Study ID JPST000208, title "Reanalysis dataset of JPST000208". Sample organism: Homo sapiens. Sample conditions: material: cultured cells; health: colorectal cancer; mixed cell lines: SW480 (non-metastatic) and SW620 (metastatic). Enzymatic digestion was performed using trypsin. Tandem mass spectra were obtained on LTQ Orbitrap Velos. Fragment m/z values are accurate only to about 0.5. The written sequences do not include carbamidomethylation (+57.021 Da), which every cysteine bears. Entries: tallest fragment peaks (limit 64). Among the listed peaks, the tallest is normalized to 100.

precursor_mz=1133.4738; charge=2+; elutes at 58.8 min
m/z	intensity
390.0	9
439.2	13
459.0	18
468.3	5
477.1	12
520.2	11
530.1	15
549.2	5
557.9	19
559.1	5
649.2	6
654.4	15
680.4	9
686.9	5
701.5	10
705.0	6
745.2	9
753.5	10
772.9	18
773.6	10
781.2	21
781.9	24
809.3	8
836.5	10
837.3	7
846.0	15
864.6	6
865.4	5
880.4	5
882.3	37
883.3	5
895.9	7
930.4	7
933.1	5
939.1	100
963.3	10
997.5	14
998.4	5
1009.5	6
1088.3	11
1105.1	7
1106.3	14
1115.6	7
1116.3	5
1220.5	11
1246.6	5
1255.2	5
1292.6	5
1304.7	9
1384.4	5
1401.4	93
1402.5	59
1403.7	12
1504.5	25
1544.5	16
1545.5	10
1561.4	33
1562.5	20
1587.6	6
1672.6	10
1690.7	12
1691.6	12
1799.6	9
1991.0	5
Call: [Gln->pyro-Glu]-QYDSVECPFCDEVSKYEK
Estimated confidence: confident
Chemical formula: C98H140N22O36S2 | Calculated mass: 2264.9242 Da | Error: +3.9 ppm | From protein: Cyclin-dependent kinase 9 (CDK9, P50750) | Position in protein: 4-21
Explained peaks: b3 at 390.0 | y3 at 439.2 | b4-18 at 459.0 | b4 at 477.1 | y4-18 at 549.2 | y5 at 654.4 | y11^2 at 701.5 | b6 at 705.0 | y6 at 753.5 | y12^2 at 781.2 | y13^2 at 846.0 | y7-18 at 864.6 | y7 at 882.3 | y7 M+1 at 883.3 | y15^2 at 939.1 | y8 at 997.5 | y8 M+1 at 998.4 | y10 at 1304.7 | b11 at 1384.4 | y11 at 1401.4 | y11 M+1 at 1402.5 | y12 at 1561.4 | y12 M+1 at 1562.5 | y13-18 at 1672.6 | y13 at 1690.7 | y13 M+1 at 1691.6